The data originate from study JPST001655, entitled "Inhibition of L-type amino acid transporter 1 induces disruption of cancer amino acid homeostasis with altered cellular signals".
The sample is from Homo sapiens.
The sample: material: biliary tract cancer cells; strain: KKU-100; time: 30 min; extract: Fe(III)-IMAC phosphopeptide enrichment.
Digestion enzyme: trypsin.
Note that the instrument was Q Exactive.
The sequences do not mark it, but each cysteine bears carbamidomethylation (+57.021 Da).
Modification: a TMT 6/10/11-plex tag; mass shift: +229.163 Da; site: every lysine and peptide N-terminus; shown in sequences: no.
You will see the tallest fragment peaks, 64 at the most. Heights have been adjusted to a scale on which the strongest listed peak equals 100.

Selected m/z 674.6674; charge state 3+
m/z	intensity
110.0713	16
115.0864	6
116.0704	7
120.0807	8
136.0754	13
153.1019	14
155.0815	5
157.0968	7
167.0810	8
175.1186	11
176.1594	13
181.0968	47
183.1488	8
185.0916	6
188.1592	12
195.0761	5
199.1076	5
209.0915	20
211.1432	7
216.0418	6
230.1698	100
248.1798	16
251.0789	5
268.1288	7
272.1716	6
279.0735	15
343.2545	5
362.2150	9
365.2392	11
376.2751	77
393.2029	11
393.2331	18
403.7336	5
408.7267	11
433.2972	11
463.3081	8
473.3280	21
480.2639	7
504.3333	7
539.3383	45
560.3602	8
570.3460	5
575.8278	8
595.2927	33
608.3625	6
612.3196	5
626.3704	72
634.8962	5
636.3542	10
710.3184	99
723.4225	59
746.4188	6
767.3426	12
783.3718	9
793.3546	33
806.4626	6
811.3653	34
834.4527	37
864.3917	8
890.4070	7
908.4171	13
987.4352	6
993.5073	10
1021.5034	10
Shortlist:
#1 YSDDTPLPT(ph)PSYK (confidence 99%)
Molecular formula: C83[13C]8H139N16[15N]2O31P | Share of listed intensity explained: 70% | Cleavages seen: 11 of 12 | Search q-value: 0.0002 | Protein: Pre-mRNA-splicing factor ATP-dependent RNA helicase PRP16 (DHX38, Q92620) | Taxon: Homo sapiens | Measured neutral mass: 2020.980 Da | Stretches of unproven order: P8-T9
Annotated peaks: y1 376.2751; y2 539.3383; y3 626.3704; y4 723.4225; y4²⁺ 362.2150; b1 393.2331; b2 480.2639; b3 595.2927; b4 710.3184; b5 811.3653; b6 908.4171; b7 1021.5034; y3-H2O 608.3625; y5-H3PO4 806.4626; y5-H3PO4²⁺ 403.7336; b5-H2O 793.3546; b6-H2O 890.4070; a1 365.2392; a5 783.3718; a7 993.5073; PS-CO internal 157.0968; PS-H2O internal 167.0810; TP-H2O internal 181.0968; PL-CO internal 183.1488; PS internal 185.0916; TP internal 199.1076; PL internal 211.1432; PT(ph)-CO internal 251.0789; PT(ph) internal 279.0735; imm Y 136.0754; tag ion 230.1698